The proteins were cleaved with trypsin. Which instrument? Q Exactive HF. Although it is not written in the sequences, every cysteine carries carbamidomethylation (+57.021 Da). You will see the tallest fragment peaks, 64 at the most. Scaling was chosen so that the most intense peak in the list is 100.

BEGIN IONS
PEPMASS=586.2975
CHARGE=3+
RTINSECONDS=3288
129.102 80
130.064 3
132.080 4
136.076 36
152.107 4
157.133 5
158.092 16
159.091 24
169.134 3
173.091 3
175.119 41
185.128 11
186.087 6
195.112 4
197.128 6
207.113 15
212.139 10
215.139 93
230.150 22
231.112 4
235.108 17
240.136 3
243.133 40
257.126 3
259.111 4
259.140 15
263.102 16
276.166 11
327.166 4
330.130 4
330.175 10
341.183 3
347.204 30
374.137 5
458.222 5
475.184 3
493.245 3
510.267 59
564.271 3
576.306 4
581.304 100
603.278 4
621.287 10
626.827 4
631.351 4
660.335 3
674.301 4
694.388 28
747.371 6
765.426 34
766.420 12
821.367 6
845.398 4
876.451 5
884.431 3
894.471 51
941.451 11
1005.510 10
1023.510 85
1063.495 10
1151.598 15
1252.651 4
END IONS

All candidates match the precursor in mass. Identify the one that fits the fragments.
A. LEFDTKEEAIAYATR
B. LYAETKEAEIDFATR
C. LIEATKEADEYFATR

A
b and y ions matched in the spectrum: 15 for A, 3 for B and 3 for C.

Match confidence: high
What each peak is:
136.076	imm(Y)
157.133	internal AI-CO
158.092	y1-NH3
173.091	internal AT
175.119	y1
185.128	internal AI
207.113	internal AY-CO
212.139	internal TK-H2O
215.139	a2
230.150	internal TK
235.108	internal AY
243.133	b2
259.140	y2-NH3
263.102	internal FD
276.166	y2
330.130	internal EEA
330.175	y3-NH3
347.204	y3
458.222	internal KEEA
493.245	y4-NH3
510.267	y4
564.271	y5-NH3
576.306	y10++
581.304	y5
626.827	y11++
694.388	y6
765.426	y7
845.398	b7-H2O
876.451	y8-H2O
894.471	y8
1023.510	y9
1063.495	b9
1151.598	y10
1252.651	y11